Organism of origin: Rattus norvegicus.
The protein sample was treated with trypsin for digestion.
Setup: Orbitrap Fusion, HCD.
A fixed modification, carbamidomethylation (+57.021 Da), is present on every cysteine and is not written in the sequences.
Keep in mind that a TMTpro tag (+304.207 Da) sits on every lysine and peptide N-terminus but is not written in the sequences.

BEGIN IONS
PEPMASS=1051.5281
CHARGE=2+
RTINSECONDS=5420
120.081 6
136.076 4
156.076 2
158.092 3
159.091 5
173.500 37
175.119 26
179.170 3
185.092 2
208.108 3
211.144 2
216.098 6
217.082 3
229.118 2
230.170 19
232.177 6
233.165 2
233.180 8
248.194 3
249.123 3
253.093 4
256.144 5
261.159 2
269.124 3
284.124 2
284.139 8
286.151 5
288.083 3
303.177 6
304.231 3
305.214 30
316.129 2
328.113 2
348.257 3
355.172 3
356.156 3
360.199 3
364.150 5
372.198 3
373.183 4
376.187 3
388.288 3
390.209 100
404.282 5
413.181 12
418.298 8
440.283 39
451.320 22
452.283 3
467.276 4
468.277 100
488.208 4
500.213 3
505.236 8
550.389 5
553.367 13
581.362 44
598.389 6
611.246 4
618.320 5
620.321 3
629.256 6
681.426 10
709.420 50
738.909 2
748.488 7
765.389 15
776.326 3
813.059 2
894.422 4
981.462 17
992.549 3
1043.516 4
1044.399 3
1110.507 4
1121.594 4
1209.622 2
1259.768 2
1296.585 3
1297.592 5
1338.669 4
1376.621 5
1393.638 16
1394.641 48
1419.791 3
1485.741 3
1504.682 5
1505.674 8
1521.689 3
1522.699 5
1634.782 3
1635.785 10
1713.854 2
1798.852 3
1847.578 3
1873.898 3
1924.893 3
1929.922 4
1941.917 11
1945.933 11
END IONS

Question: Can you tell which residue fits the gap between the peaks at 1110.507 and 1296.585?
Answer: Between the peaks lies a gap of 186.078, matching tryptophan (W), for which the residue mass is 186.079.

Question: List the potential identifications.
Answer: YIQPWESEFIDSQR (0.99)

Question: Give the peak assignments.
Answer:
y1	175.119
y2	303.177
y3	390.209
y4	505.236
y5	618.320
y6	765.389
y8	981.462
y9	1110.507
y10	1296.585
y11	1393.638
y12	1521.689
y13	1634.782
b1	468.277
b2	581.362
b3	709.420
b5	992.549
b6	1121.594
y1-NH3	158.092
y2-NH3	286.151
y3-H2O	372.198
y3-NH3	373.183
y4-NH3	488.208
y11-NH3	1376.621
y12-NH3	1504.682
a1	440.283
a2	553.367
a3	681.426
int SQ	216.098
int ES	217.082
int ID	229.118
int FI-CO	233.165
int PW-CO	256.144
int FI	261.159
int PW	284.139
int WE	316.129
int SEF	364.150
int FID	376.187
int PWE	413.181
int PWES	500.213
int PWESE	629.256
int PWESEF	776.326
Imm-F	120.081
Imm-Y	136.076
Imm-W	159.091
tag ion	305.214
y10 isotope	1297.592
y12-NH3 isotope	1505.674
y12 isotope	1522.699